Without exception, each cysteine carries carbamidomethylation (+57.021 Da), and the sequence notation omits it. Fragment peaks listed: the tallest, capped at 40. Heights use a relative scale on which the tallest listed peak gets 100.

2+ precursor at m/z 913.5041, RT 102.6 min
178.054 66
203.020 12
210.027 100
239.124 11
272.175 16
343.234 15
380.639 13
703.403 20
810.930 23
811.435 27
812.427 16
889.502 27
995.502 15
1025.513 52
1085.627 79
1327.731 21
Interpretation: SALNLNQPVSVSSVSPVK
Reliability: 90%
Other contenders: none close
Mods: none; Calculated monoisotopic mass: 1824.9945 Da; Precursor mass error: -0.5 ppm; Explained intensity: 32%; Bond coverage: 5 of 17; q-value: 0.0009; Organism: Homo sapiens; Measured neutral mass: 1824.994 Da; Stretches of unproven order: S1-L5, N6-Q7, P8-V9, S10-V11, S12-S15, P16-K18
Fragment annotation:
m/z 343.234: y3
m/z 703.403: y7
m/z 889.502: y9
m/z 1085.627: y11
m/z 1327.731: y13

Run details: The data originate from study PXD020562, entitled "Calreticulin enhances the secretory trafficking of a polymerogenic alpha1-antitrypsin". Sample source (organism): Homo sapiens. Peptides were produced with trypsin as the protease. Precursor fragmentation: HCD.